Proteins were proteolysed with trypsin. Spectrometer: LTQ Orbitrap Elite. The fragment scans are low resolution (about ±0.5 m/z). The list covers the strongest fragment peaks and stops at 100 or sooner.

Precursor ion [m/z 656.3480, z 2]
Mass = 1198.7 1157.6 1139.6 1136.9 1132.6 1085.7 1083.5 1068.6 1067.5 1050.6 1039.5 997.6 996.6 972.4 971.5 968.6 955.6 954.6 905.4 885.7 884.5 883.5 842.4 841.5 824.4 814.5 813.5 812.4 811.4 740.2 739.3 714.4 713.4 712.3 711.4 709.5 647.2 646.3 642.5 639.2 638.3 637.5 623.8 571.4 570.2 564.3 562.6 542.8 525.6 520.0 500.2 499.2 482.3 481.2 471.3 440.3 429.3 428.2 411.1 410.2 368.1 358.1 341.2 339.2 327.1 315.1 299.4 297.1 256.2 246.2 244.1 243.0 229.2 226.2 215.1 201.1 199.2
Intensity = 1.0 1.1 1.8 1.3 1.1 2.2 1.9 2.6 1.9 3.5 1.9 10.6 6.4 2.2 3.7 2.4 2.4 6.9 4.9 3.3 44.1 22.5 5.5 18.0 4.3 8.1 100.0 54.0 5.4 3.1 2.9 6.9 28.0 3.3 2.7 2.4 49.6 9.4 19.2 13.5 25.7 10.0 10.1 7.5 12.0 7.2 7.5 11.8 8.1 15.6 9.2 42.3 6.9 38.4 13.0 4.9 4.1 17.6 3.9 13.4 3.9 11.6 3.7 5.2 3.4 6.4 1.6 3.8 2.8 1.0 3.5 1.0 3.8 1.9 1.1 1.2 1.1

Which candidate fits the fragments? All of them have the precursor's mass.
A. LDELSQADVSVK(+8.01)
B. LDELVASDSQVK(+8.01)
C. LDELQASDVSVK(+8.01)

Answer: C
The b and y ions that match come to 11 for A, 9 for B and 13 for C.

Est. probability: 99%
Matched peaks:
m/z 229.2: b2
m/z 358.1: b3
m/z 440.3: y4
m/z 471.3: b4
m/z 571.4: a5
m/z 642.5: y6
m/z 647.2: p-H2O(2+)
m/z 713.4: y7
m/z 714.4: y7 iso1
m/z 739.3: b7-H2O
m/z 824.4: y8-NH3
m/z 841.5: y8
m/z 842.4: y8 iso1
m/z 954.6: y9
m/z 955.6: y9 iso1
m/z 971.5: b9
m/z 972.4: b9 iso1
m/z 1139.6: b11-H2O
m/z 1157.6: b11